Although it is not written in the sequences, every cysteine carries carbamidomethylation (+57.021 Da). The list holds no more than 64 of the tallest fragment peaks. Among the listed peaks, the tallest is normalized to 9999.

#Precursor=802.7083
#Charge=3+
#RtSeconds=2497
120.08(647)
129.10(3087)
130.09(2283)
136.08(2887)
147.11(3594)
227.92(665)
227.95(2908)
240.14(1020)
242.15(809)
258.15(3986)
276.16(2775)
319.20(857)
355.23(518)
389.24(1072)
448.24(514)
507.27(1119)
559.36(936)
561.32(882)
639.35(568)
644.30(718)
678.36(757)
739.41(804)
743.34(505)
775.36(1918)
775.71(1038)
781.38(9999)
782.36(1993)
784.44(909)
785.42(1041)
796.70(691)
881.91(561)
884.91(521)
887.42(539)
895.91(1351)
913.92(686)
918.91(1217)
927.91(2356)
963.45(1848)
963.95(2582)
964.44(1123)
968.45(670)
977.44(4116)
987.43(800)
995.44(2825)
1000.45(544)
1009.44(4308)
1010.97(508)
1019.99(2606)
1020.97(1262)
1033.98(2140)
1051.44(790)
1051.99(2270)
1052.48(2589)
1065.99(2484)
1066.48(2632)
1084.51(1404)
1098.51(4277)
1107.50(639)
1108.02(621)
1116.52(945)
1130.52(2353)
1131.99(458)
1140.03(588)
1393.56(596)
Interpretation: ASERAEMM[Oxidation]ELNDRFASYIEK
Chance of being right: 55%
Competing matches: ASERAEM[Oxidation]MELNDRFASYIEK (35%)
The doubt is over which residue is modified.
Organism: Mus musculus
Identified fragments under the best match: prec-CH4SO^3 781.38, b17^2 1009.44, y2-H2O 258.15, y1 147.11, y1-H2O 129.10, Y immonium 136.08, y2 276.16, b18^2 1065.99, b16^2 927.91, b19^2 1130.52, y1-NH3 130.09, b16-H2O^2 918.91, y8^2 507.27, y3 389.24, y11^2 678.36, b6 644.30, prec-H2O^3 796.70, F immonium 120.08, b12 1393.56, y14^2 881.91, b17-H2O^2 1000.45

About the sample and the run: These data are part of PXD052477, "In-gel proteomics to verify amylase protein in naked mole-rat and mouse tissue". Species in the dataset: Mus musculus and Heterocephalus glaber. The sample: extract: in-gel tryptic digest. The protease here was trypsin. Spectra from Orbitrap Exploris 480, fragmentation method HCD.